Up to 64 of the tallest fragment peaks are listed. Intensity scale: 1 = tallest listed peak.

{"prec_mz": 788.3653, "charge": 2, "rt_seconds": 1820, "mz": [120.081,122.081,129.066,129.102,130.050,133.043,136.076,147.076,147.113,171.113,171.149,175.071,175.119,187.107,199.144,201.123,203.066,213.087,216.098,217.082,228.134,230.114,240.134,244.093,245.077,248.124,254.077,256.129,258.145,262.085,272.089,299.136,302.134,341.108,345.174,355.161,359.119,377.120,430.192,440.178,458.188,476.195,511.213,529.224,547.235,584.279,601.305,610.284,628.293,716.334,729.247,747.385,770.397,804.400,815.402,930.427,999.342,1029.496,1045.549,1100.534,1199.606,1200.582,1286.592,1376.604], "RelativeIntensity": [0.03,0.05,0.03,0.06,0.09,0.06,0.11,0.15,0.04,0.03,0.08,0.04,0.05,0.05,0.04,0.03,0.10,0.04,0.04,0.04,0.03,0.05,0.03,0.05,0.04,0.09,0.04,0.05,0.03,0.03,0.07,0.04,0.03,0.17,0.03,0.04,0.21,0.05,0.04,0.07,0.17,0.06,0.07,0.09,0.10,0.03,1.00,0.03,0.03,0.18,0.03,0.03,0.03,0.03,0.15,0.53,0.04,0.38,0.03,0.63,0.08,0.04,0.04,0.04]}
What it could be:
  DSSSVAVDVDPQSNR (confidence 99%)
Mods: none
Monoisotopic mass: 1574.7172 Da
Backbone bonds with an ion: 9 of 14
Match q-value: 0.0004
Neutral mass: 1574.716 Da
Specificity: one end was not made by the enzyme
Order not shown by the fragments: D1-S2, P11-N14
Peak labels:
internal VA: 171.113
a2: 175.071
y1: 175.119
internal SV: 187.107
b2: 203.066
internal DP: 213.087
internal QS: 216.098
internal SVA-H2O: 240.134
internal SVA: 258.145
b3-H2O: 272.089
internal SSVA: 345.174
b4-H2O: 359.119
b5-H2O: 458.188
b5: 476.195
b6-H2O: 529.224
b6: 547.235
y5-NH3: 584.279
y5: 601.305
b7-H2O: 628.293
y6: 716.334
y7: 815.402
y8: 930.427
y9: 1029.496
y10: 1100.534
y11: 1199.606

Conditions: Digest: trypsin. Fragmentation used: HCD.